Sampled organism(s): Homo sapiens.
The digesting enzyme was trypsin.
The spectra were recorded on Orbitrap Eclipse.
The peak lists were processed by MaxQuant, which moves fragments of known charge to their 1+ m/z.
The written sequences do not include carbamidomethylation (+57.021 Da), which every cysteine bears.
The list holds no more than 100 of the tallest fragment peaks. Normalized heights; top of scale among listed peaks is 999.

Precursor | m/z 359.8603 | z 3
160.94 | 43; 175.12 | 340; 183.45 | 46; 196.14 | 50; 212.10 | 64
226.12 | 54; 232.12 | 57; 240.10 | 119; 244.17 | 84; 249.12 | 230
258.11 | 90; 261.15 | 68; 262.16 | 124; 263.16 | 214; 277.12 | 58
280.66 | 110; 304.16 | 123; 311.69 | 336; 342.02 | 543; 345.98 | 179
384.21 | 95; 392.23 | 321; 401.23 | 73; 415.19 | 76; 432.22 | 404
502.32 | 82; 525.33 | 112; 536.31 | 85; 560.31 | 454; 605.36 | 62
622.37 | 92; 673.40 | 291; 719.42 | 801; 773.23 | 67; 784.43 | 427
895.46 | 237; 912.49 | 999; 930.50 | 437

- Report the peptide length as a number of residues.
  A total of 8 residues.

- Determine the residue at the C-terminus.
  It is arginine (R).

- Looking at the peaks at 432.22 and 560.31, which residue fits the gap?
  Observed difference: 128.09. Matching residue: lysine (K). Residue mass: 128.09.

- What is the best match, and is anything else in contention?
  FEQLKQER 99%

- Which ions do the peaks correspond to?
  [(175.12, "y1"), (240.10, "internal-EQ-18"), (249.12, "a2"), (258.11, "internal-EQ"), (277.12, "b2"), (280.66, "y4^2+"), (304.16, "y2"), (392.23, "y6-18^2+"), (401.23, "y6^2+"), (432.22, "y3"), (560.31, "y4"), (673.40, "y5"), (784.43, "y6-17"), (912.49, "y7-18"), (930.50, "y7")]

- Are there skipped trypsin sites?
  No cut occurred after K5, so the count is 1.

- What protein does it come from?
  Polyadenylate-binding protein 4 (PABPC4, Q13310), residues 280 to 287.

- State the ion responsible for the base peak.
  The peak at m/z 912.49 belongs to y7-18, i.e. the last 7 residues (EQLKQER), charge 1+ after loss of water.

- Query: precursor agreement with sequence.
  We calculate m/z 359.8611, so the error is -2.2 ppm.